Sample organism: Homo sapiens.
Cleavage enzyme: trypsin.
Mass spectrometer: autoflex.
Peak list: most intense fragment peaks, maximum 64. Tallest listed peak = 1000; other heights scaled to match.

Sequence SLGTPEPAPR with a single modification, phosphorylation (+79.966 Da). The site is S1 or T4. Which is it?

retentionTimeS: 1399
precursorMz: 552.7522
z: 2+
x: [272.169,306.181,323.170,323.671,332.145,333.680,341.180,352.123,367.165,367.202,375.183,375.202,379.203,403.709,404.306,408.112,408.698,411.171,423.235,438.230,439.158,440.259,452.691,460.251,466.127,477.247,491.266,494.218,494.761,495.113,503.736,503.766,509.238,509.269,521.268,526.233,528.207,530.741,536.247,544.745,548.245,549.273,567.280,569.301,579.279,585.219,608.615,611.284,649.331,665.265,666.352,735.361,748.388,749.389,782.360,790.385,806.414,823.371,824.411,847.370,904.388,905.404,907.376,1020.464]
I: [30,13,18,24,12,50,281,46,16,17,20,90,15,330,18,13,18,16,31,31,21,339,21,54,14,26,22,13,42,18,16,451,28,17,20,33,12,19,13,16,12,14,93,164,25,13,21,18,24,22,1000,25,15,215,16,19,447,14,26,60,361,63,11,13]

The modification is located at T4, i.e. SLGT[+79.9663]PEPAPR. Supporting ion data: y9++ at 509.238, y7+ at 847.370 and y8+ at 904.388. Fit: T4, not S1.

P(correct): 0.99
Fragment matches: 272.17 y2+, 333.68 y6++, 341.18 b4-H3PO4+, 352.12 int LGT[+79.9663], 375.20 y7-H3PO4++, 403.71 y8-H3PO4++, 408.11 int T[+79.9663]PE, 423.24 y4-NH3+, 438.23 b5-H3PO4+, 439.16 b4+, 440.26 y4+, 460.25 y9-H3PO4++, 503.77 prec-H3PO4++, 509.24 y9++, 567.28 b6-H3PO4+, 569.30 y5+, 649.33 y6-NH3+, 666.35 y6+, 735.36 b8-H3PO4+, 749.39 y7-H3PO4+, 806.41 y8-H3PO4+, 847.37 y7+, 904.39 y8+